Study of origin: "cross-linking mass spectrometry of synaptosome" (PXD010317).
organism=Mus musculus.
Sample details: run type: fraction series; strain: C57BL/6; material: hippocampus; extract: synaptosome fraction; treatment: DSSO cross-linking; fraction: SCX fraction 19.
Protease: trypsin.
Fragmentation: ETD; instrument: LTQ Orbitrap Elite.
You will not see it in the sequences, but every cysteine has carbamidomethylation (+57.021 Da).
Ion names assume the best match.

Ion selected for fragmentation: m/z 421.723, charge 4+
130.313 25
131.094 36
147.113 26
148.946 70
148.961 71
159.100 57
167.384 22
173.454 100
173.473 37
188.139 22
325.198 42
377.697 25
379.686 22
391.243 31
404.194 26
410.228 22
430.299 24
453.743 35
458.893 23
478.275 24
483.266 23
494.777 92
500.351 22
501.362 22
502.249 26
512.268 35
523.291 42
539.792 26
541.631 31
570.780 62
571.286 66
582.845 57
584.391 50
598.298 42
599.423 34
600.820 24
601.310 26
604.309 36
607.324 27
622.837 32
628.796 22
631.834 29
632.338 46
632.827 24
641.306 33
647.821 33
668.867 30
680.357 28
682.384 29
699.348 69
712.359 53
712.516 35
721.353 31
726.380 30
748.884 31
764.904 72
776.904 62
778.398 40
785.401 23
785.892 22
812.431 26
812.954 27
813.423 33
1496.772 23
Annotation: 571.286 (z10 2+ isotope), 570.780 (z10 2+), 604.309 (c11 2+), 131.094 (z1), 453.743 (c8 2+), 647.821 (c12 2+), 391.243 (z3), 721.353 (c13 2+), 682.384 (c6), 607.324 (z5), 502.249 (z9 2+), 539.792 (c10 2+), 147.113 (y1), 478.275 (z4), 430.299 (c4), 410.228 (c7 2+)
Peptide: VTIVDHHSATESFIK, almost certain
Formula: C75H118N20O24
Monoisotopic mass: 1682.8628 Da
Backbone bonds with an ion: 10 of 14
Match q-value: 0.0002
Protein: Nitric oxide synthase 1 (Nos1, Q9Z0J4)
Order not shown by the fragments: V1-V4, A9-T10